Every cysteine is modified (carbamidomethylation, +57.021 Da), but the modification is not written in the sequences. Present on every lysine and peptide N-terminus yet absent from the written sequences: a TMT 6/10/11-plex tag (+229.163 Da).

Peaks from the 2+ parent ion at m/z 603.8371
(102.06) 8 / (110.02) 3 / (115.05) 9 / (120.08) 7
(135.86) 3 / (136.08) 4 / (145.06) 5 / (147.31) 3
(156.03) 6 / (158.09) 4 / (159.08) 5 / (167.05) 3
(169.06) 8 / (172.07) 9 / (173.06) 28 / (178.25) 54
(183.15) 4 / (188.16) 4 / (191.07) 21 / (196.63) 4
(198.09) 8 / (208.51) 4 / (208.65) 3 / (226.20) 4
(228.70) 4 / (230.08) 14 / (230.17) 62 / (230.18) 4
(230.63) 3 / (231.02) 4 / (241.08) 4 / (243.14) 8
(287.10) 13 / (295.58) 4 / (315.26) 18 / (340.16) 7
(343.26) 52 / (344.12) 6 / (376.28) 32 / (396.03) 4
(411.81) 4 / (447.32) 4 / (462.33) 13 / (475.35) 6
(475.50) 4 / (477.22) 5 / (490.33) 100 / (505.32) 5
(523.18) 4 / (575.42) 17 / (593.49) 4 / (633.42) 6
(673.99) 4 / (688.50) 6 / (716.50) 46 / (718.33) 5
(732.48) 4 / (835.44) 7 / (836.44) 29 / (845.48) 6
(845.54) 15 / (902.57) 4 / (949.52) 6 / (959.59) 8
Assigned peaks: {"y2 +DG": 191.07, "b1 +L": 343.26, "b2 +F": 490.33, "b4 +IL": 716.50, "b5 +E": 845.54, "b6 +G": 902.57, "b7 +G": 959.59, "y2-18": 173.06, "y3-18": 230.08, "y4-18": 287.10, "y5-18": 344.12, "a1": 315.26, "a2": 462.33, "a3": 575.42, "a4": 688.50, "int GG": 115.05, "int GGG": 172.07, "int LE": 243.14, "imm E": 102.06, "imm F": 120.08, "whole tag": 230.17}
Peptide call: LFILEGGGDG, 99%
PTMs: only the fixed ones; Formula: C52[13C]4H88N11[15N]O17; Calculated monoisotopic mass: 1205.6495 Da; Precursor error: +8.4 ppm; Explained intensity: 61%; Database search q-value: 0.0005; Taxon: Desulfitobacterium hafniense; Measured neutral mass: 1205.660 Da; Residues the ladder does not order: D9-G10

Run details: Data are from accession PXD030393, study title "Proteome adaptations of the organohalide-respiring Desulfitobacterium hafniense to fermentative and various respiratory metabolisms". The biological material was derived from Desulfitobacterium hafniense DCB-2. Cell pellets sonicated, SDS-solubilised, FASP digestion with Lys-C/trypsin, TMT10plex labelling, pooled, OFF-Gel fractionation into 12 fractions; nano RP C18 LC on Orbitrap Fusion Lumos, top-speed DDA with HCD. Conditions of this sample: strain: DCB-2; material: cells; extract: OFF-Gel peptide fraction; fraction: 02. Enzyme: trypsin. Setup: Orbitrap Fusion Lumos, HCD.